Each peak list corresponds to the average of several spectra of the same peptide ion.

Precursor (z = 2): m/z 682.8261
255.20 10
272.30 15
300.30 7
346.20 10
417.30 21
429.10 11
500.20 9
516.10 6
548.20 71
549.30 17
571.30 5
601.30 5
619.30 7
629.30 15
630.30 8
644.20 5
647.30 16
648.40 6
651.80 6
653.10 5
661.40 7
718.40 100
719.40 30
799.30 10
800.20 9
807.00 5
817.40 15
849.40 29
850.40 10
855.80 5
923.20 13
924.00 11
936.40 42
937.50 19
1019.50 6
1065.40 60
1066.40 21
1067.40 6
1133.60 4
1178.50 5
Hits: {"WLESMGIMANGR": "99%"}
Mods: none; Calculated monoisotopic mass: 1363.6377 Da; Share of listed intensity explained: 85%; Protein: Ethanolamine ammonia-lyase large subunit (eutB, P0AEJ6); Species: Escherichia coli; Residues the ladder does not order: G11-R12
Fragment assignments:
718.40 → y7
548.20 → y5
1065.40 → y10
936.40 → y9
719.40 → y7 isotope
849.40 → y8
417.30 → y4
1066.40 → y10 isotope
937.50 → y9 isotope
549.30 → y5 isotope
647.30 → b5
272.30 → a2
817.40 → b7
629.30 → b5-H2O
429.10 → b3
799.30 → b7-H2O
850.40 → y8 isotope
346.20 → y3
630.30 → b5-H2O isotope
300.30 → b2
661.40 → y6
619.30 → a5
1019.50 → b9
648.40 → b5 isotope
1178.50 → y11
1133.60 → b10

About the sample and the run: Source organism: Escherichia coli. Fragmentation mode: CID. Fragment tolerance: 0.5 m/z.